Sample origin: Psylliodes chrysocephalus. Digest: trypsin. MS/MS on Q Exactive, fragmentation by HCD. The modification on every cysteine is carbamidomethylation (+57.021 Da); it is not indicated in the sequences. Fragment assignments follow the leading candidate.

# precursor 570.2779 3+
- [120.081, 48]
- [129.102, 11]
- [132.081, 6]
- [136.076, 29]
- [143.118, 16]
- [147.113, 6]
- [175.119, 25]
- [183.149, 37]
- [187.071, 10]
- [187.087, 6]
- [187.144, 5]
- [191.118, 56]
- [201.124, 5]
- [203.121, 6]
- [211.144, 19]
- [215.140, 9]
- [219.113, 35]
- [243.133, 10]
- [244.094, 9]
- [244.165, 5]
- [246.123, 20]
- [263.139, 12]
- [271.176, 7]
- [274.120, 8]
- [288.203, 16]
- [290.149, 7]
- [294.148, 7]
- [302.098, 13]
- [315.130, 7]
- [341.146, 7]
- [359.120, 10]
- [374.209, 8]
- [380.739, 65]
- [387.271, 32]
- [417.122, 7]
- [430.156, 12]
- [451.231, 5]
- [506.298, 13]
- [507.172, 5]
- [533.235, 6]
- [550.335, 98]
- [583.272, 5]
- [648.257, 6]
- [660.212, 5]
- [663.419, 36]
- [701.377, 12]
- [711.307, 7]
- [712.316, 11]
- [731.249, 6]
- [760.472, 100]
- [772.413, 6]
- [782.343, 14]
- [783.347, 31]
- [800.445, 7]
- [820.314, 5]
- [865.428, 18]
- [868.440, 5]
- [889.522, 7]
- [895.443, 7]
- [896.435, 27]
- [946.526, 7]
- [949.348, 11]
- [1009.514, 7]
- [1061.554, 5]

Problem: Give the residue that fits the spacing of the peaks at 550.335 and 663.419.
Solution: Delta = 113.084; match: leucine or isoleucine (L/I) (residue mass 113.084).

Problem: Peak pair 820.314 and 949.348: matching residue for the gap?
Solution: The residue matching the gap of 129.034 is glutamate (E), residue mass 129.043.

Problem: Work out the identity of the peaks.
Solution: y1+ (175.119) | y2+ (288.203) | y3+ (387.271) | y4+ (550.335) | y5+ (663.419) | y6+ (760.472) | y6++ (380.739) | y7+ (889.522) | y9+ (1061.554) | b2+ (219.113) | b3+ (290.149) | b6+ (533.235) | b7+ (648.257) | b9+ (820.314) | b10+ (949.348) | y2-NH3+ (271.176) | a2+ (191.118) | internal PL-CO (183.149) | internal GE (187.071) | internal PL (211.144) | internal GGE (244.094) | internal YV (263.139) | internal GED (302.098) | internal AGGE (315.130) | internal GGED (359.120) | internal PLY (374.209) | internal GEDN[Deamidated] (417.122) | F immonium (120.081) | Y immonium (136.076)

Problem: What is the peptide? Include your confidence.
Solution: AFAGGEDN[Deamidated]GEPLYVIR - 98%